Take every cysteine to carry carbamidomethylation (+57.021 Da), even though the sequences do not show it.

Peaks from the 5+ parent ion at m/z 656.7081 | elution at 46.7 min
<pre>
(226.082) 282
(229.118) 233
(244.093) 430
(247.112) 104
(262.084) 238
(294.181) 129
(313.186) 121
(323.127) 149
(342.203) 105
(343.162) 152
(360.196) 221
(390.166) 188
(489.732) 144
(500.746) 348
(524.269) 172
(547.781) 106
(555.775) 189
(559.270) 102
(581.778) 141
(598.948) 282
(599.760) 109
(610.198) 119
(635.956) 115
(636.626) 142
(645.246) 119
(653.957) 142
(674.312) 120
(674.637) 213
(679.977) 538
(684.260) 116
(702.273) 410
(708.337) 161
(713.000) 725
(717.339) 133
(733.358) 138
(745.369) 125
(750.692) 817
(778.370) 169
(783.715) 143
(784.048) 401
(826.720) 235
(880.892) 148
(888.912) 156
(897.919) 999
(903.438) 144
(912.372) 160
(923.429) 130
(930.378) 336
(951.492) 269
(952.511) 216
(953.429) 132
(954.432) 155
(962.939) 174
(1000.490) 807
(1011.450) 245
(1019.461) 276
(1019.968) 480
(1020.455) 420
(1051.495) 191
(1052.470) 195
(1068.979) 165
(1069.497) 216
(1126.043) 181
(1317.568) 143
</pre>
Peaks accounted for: 733.358: y6+, 524.269: y9++ +GEK, 581.778: y10++ +D, 897.919: y15++, 598.948: y15+++, 1019.968: y17++ +N[Deamidated]E, 1069.497: y18++ +V, 1126.043: y19++ +L, 784.048: y20+++ +V, 244.093: b2+ +NE, 645.246: b7+, 702.273: b8+ +G, 930.378: b10+ +VE, 888.912: y15-H2O++, 953.429: y16-H2O++, 226.082: b2-H2O+, 684.260: b8-H2O+, 912.372: b10-H2O+, 1011.450: b11-H2O+, 342.203: int EVL, 343.162: int GEGV, 390.166: int EPY
Putative IDs: {"NETGGGEGVEVLVN[Deamidated]EPYEKDDGEKGQYTHK": 0.50, "NETGGGEGVEVLVNEPYEKDDGEKGQYTHK as its M+1 isotope": 0.30}
The extra dalton could be deamidation or an isotope peak.
Protein: Phosphatidylinositol transfer protein alpha isoform (Pitpna, P53810)
Organism: Mus musculus
Neutral mass: 3278.504 Da

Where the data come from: The sample was prepared from Mus musculus. Conditions of this sample: material: brain tryptic digest; dose: 100 ng peptide injected. Digestion of the proteins employed trypsin. Precursors were fragmented using HCD; instrument: Q Exactive.